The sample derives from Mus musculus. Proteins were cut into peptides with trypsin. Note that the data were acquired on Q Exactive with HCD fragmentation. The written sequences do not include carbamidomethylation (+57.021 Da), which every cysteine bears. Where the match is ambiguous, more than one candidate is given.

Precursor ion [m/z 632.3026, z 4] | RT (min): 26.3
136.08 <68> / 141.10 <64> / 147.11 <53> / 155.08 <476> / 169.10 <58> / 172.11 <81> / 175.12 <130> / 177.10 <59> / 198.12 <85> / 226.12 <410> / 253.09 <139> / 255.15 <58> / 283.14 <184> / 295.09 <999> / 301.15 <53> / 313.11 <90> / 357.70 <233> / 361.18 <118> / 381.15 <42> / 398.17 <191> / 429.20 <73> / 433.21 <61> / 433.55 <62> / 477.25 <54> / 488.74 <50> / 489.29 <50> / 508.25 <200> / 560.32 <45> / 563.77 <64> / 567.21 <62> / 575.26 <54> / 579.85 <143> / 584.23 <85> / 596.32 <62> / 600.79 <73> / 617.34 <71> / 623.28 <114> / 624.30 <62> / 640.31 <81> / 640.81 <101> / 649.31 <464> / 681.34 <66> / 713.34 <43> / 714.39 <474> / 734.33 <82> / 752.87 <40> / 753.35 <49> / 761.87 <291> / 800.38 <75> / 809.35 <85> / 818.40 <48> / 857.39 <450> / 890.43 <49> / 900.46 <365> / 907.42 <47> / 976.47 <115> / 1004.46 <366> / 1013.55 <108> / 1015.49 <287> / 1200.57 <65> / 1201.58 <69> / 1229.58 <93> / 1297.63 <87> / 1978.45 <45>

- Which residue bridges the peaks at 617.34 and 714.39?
  A gap of 97.05 fits proline (P), residue mass 97.05.

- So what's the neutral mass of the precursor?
  M = (m/z − 1.00728) × 4 = 2525.181 Da.

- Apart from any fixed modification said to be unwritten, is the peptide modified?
  Yep: deamidation on N18.

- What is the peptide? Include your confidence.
  GEHGPPGPAGFPGAPGQN[Deamidated]GEPGAKGER
How sure: firm

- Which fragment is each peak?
  y1 +R: 175.12
y3 +GE: 361.18
y4 +K: 489.29
y5 +A: 560.32
y6 +G: 617.34
y7 +P: 714.39
y7^2+: 357.70
y9 +GE: 900.46
y10 +N[Deamidated]: 1015.49
y10^2+: 508.25
y12 +GQ: 1200.57
y12^2+: 600.79
y13 +P: 1297.63
y13^2+: 649.31
y13^3+: 433.21
y15^2+ +GA: 713.34
y16^2+ +P: 761.87
y21^2+: 976.47
b4: 381.15
b6 +PP: 575.26
b9 +GPA: 800.38
b10 +G: 857.39
b10^2+: 429.20
b11 +F: 1004.46
b14 +PGA: 1229.58
y11-NH3^2+: 563.77
y13-H2O^2+: 640.31
y13-NH3^2+: 640.81
y16-H2O^2+: 752.87
y16-NH3^2+: 753.35
y19-H2O^2+: 890.43
a14: 1201.58
internal PA-CO: 141.10
internal GP: 155.08
internal PA: 169.10
internal GPA: 226.12
internal PGQ: 283.14
internal PGQN[Deamidated]: 398.17
internal PPGPAG: 477.25
internal PGQN[Deamidated]GE: 584.23
y13^3+ M+1: 433.55

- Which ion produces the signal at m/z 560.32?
  The ion y5 gives the peak at m/z 560.32; it corresponds to the last 5 residues (AKGER), charge 1+.

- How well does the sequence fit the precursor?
  The computed m/z is 632.2994; the error is therefore +5.1 ppm.

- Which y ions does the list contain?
  y1, y3, y4, y5, y6, y7, y9, y10, y12, y13, y15, y16 and y21.

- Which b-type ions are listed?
  b4, b6, b9, b10, b11 and b14.